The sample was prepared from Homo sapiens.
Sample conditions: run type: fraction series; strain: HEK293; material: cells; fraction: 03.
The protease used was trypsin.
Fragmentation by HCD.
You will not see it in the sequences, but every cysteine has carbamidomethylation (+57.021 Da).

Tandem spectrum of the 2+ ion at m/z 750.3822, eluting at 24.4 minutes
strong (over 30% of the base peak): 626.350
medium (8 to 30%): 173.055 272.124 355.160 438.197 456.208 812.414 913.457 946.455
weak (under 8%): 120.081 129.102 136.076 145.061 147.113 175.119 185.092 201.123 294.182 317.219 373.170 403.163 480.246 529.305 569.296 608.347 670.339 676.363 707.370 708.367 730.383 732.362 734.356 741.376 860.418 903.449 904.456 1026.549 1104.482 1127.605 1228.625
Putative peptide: (+43.01)-EVTTLTADPPDGIK 99%
Modifications: carbamylation on the N-terminus; Formula: C64H106N16O25; Error: -1.1 ppm; Backbone bonds with an ion: 11 of 13; Source protein: Ubiquitin-conjugating enzyme E2 S (UBE2S, Q16763); Position in protein: 19-32; Organism: Homo sapiens; Measured neutral mass: 1498.750 Da
Peak identities: {"147.113": "y1", "317.219": "y3", "529.305": "y5", "626.350": "y6", "741.376": "y7", "812.414": "y8", "913.457": "y9", "1026.549": "y10", "1127.605": "y11", "1228.625": "y12", "173.055": "b1", "272.124": "b2", "373.170": "b3", "129.102": "y1-H2O", "608.347": "y6-H2O", "355.160": "b3-H2O", "456.208": "b4-H2O", "569.296": "b5-H2O", "670.339": "b6-H2O", "145.061": "a1", "201.123": "int. VT", "480.246": "int. PPDGI"}